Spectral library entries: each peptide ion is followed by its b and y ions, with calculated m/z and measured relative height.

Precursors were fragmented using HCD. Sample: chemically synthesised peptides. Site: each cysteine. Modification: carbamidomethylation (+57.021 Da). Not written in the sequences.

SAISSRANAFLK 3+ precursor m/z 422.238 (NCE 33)
147.113 64 y1
159.076 37 b2
260.197 34 y2
272.160 2 b3
407.265 6 y3
453.761 11 y8^2
478.302 2 y4
497.277 100 y9^2
553.819 61 y10^2
589.338 10 y11^2
592.345 1 y5
663.382 3 y6
858.443 1 b9
906.516 2 y8
993.548 7 y9

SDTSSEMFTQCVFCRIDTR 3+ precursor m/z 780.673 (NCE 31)
175.119 13 y1
203.066 24 b2
276.167 100 y2
304.114 13 b3
391.194 3 y3
533.777 2 y8^2
613.792 4 y9^2
677.821 7 y10^2
728.345 26 y11^2
801.879 39 y12^2
867.400 41 y13^2
931.921 32 y14^2
975.437 48 y15^2
1018.953 34 y16^2
1069.477 20 y17^2

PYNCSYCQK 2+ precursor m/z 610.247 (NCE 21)
147.113 10 y1
261.123 59 b2
275.171 7 y2
375.166 26 b3
435.202 16 y3
480.189 7 y7^2
535.197 11 b4
561.721 15 y8^2
598.265 12 y4
622.229 6 b5
685.297 22 y5
785.292 6 b6
845.328 27 y6
945.323 5 b7
959.371 100 y7
1073.381 5 b8
1122.434 28 y8

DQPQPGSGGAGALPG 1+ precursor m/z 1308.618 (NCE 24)
469.204 2 b4
599.315 2 y8
686.347 2 y9
710.310 4 b7
767.332 3 b8
824.353 3 b9
840.421 59 y11
895.390 11 b10
952.412 4 b11
1023.449 24 b12
1065.532 50 y13
1136.533 100 b13
1193.591 2 y14
1233.586 2 b14

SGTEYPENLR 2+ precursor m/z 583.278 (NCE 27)
145.061 2 b2
175.119 2 y1
246.108 7 b3
288.203 2 y2
314.674 6 y5^2
375.151 9 b4
396.206 6 y6^2
402.246 3 y3
511.251 2 y8^2
531.289 3 y4
538.214 4 b5
628.341 100 y5
791.405 38 y6
920.447 12 y7
1021.495 1 y8

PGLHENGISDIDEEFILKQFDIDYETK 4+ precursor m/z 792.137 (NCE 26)
147.113 7 y1
155.081 3 b2
248.160 27 y2
268.166 3 b3
324.659 5 b6^2
353.169 29 b7^2
377.203 7 y3
405.224 10 b4
409.711 20 b8^2
453.227 19 b9^2
510.741 100 b10^2
534.267 8 b5
540.266 22 y4
567.283 8 b11^2
624.796 27 b12^2
643.817 20 y10^2
648.310 5 b6
655.293 20 y5
689.318 15 b13^2
700.359 17 y11^2
705.331 54 b7
753.839 19 b14^2
756.901 20 y12^2
768.377 20 y6
783.378 8 y19^3
818.416 32 b8
827.373 10 b15^2
830.435 41 y13^2
883.404 19 y7
883.915 5 b16^2
894.956 27 y14^2
905.448 8 b9
940.457 5 b17^2
959.478 29 y15^2
966.794 3 y24^3
1004.505 5 b18^2
1016.991 95 y16^2
1020.474 42 b10
1023.496 2 y26^3
1030.473 17 y8
1073.533 22 y17^2
1131.047 22 y18^2
1133.559 5 b11
1158.531 17 y9
1174.563 61 y19^2
1199.582 3 b21^2
1248.585 5 b12
1259.615 3 y21^2
1286.626 12 y10
1377.628 2 b13
1399.710 10 y11
1506.671 2 b14

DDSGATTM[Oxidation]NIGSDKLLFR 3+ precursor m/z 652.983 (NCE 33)
175.119 12 y1
231.061 60 b2
318.093 8 b3
322.187 15 y2
338.729 1 y5^2
375.115 8 b4
435.271 18 y3
439.758 1 y7^2
446.152 8 b5
468.269 12 y8^2
524.811 6 y9^2
547.199 1 b6
548.355 14 y4
581.833 10 y10^2
655.350 21 y11^2
676.450 19 y5
705.874 35 y12^2
756.398 41 y13^2
791.477 8 y6
791.917 14 y14^2
820.427 19 y15^2
863.943 14 y16^2
878.509 12 y7
935.531 100 y8
1048.615 18 y9
1162.658 22 y10
1309.693 3 y11
1410.741 1 y12

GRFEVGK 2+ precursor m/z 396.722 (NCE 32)
147.113 23 y1
204.134 35 y2
214.130 9 b2
245.624 2 b4^2
303.203 10 y3
361.198 7 b3
432.245 2 y4
490.241 100 b4
579.314 4 y5
589.309 24 b5
646.331 35 b6

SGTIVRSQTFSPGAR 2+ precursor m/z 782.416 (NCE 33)
175.119 96 y1
246.108 47 b3
303.178 4 y3
359.193 43 b4
400.230 57 y4
458.261 7 b5
487.262 24 y5
553.789 9 y10^2
614.362 24 b6
634.331 15 y6
735.378 40 y7
829.453 9 b8
863.437 25 y8
930.500 15 b9
950.469 91 y9
1077.569 35 b10
1164.601 100 b11
1318.675 6 b13
1389.712 26 b14

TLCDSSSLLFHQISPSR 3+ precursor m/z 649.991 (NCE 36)
175.119 17 y1
215.139 30 b2
359.204 39 y3
412.722 41 y7^2
446.236 65 y4
486.257 10 y8^2
542.799 9 y9^2
559.320 54 y5
599.341 16 y10^2
642.857 10 y11^2
686.373 14 y12^2
687.378 85 y6
729.889 19 y13^2
787.402 14 y14^2
824.437 89 y7
867.417 20 y15^2
887.427 7 b16^2
971.506 100 y8
1084.590 56 y9
1197.674 19 y10
1284.706 16 y11
1371.738 11 y12